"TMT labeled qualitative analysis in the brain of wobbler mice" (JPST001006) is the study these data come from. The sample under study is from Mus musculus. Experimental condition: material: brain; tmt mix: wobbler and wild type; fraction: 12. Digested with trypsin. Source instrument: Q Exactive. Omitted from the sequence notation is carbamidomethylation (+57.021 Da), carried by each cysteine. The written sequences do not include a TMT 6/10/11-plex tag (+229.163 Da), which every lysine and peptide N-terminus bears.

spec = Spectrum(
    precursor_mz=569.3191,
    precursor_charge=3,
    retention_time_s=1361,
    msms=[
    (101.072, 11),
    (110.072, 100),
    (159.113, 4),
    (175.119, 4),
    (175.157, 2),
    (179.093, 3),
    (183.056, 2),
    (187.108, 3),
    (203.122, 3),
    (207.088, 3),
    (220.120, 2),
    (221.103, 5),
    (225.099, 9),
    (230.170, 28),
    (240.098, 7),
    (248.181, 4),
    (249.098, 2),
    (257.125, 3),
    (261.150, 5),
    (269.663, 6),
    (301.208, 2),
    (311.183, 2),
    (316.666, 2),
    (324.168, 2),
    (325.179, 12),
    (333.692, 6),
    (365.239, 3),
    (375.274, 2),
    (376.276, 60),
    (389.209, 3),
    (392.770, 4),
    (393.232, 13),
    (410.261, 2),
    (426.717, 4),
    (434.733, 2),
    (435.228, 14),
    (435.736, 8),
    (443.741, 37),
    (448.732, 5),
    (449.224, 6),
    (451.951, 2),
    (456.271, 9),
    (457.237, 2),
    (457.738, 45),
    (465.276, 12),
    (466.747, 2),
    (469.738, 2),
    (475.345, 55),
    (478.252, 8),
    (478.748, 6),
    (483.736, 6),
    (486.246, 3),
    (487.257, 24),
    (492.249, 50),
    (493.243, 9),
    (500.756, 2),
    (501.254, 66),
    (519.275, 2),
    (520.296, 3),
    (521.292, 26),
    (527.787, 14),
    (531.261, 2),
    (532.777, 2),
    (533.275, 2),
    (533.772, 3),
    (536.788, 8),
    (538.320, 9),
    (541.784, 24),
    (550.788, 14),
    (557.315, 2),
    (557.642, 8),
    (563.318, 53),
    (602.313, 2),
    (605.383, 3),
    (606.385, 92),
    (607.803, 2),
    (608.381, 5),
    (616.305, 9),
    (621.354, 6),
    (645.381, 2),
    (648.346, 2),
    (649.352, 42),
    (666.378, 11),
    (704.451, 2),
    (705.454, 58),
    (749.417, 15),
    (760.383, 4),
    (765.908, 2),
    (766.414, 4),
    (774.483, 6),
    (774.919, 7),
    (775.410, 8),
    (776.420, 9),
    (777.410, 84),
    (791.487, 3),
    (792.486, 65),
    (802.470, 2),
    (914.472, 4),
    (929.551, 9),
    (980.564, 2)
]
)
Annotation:
m/z 376.276: y1 +K
m/z 475.345: y2 +V
m/z 606.385: y3 +M
m/z 705.454: y4 +V
m/z 792.486: y5 +S
m/z 929.551: y6 +H
m/z 465.276: y6++
m/z 393.232: b1 +Y
m/z 521.292: b2 +Q
m/z 649.352: b3 +Q
m/z 777.410: b4 +Q
m/z 914.472: b5 +H
m/z 457.738: b5++
m/z 501.254: b6++ +S
m/z 550.788: b7++ +V
m/z 616.305: b8++ +M
m/z 774.483: y5-H2O
m/z 456.271: y6-H2O++
m/z 520.296: y7-H2O++
m/z 760.383: b4-NH3
m/z 448.732: b5-H2O++
m/z 449.224: b5-NH3++
m/z 492.249: b6-H2O++
m/z 541.784: b7-H2O++
m/z 365.239: a1
m/z 621.354: a3
m/z 749.417: a4
m/z 563.318: precursor-H2O+++
m/z 159.113: int(SV-CO)
m/z 187.108: int(SV)
m/z 207.088: int(HS-H2O)
m/z 225.099: int(HS)
m/z 257.125: int(QQ)
m/z 324.168: int(HSV)
m/z 101.072: immonium Q
m/z 110.072: immonium H
m/z 230.170: cleaved tag
Sequence: YQQQHSVMVK [almost certain]
Mods: only the fixed ones | Elemental formula: C70[13C]8H126N18[15N]2O20S | Calculated monoisotopic mass: 1704.9387 Da | Error: -1.9 ppm | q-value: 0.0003 | Organism: Mus musculus | Observed mass: 1704.935 Da | Residues whose order the peaks leave open: none